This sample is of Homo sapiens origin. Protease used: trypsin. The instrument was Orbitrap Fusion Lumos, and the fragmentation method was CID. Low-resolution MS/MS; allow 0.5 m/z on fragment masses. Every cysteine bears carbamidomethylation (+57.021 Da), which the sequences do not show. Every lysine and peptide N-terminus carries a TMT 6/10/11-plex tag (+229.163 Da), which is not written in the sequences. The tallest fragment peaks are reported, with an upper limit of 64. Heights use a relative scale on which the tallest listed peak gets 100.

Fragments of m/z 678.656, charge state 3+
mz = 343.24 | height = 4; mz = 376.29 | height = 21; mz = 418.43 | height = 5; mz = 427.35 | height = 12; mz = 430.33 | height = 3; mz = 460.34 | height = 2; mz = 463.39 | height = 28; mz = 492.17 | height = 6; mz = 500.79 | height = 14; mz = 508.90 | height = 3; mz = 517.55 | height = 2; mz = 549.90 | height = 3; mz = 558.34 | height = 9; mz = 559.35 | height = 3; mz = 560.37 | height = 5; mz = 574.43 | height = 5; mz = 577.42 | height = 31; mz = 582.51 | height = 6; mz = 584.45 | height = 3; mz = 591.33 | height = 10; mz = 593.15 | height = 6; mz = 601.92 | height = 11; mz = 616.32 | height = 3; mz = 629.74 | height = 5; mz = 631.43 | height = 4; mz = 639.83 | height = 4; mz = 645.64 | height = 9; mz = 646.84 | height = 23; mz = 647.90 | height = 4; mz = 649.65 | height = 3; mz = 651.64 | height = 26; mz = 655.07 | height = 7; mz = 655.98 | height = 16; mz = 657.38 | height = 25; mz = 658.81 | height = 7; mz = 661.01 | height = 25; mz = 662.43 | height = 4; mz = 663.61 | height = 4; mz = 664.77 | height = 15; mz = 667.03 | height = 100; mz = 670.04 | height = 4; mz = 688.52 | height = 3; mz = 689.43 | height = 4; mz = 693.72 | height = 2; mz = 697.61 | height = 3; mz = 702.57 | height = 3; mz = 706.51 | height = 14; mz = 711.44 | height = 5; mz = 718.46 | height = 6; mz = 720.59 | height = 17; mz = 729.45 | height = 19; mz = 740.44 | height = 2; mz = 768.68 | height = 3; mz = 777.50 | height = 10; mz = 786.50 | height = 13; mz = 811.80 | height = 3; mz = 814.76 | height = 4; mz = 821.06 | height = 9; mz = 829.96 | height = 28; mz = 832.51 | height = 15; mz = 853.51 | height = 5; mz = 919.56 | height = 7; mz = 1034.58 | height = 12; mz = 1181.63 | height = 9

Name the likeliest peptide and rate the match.
ISGSGSNSDM[Oxidation]M[Oxidation]ENSK (0.99)

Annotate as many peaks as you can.
| m/z | ion |
|---|---|
| 343.24 | b_1 |
| 376.29 | y_1 |
| 427.35 | y_5^2 |
| 430.33 | b_2 |
| 460.34 | b_8^2 |
| 463.39 | y_2 |
| 500.79 | y_6^2 |
| 558.34 | y_7^2 |
| 560.37 | y_3-NH3 |
| 574.43 | b_4 |
| 577.42 | y_3 |
| 591.33 | b_10^2 |
| 601.92 | y_8^2 |
| 631.43 | b_5 |
| 655.98 | b_11-H2O^2 |
| 658.81 | y_9^2 |
| 664.77 | b_11^2 |
| 688.52 | y_4-H2O |
| 689.43 | y_4-NH3 |
| 702.57 | y_10^2 |
| 706.51 | y_4 |
| 718.46 | b_6 |
| 720.59 | b_12-H2O^2 |
| 729.45 | b_12^2 |
| 777.50 | b_13-H2O^2 |
| 786.50 | b_13^2 |
| 821.06 | b_14-H2O^2 |
| 829.96 | b_14^2 |
| 832.51 | b_7 |
| 853.51 | y_5 |
| 919.56 | b_8 |
| 1034.58 | b_9 |
| 1181.63 | b_10 |

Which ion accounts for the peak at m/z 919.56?
At m/z 919.56: b_8, corresponding to the first 8 residues (ISGSGSNS), charge 1+.

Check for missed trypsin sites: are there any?
No, none.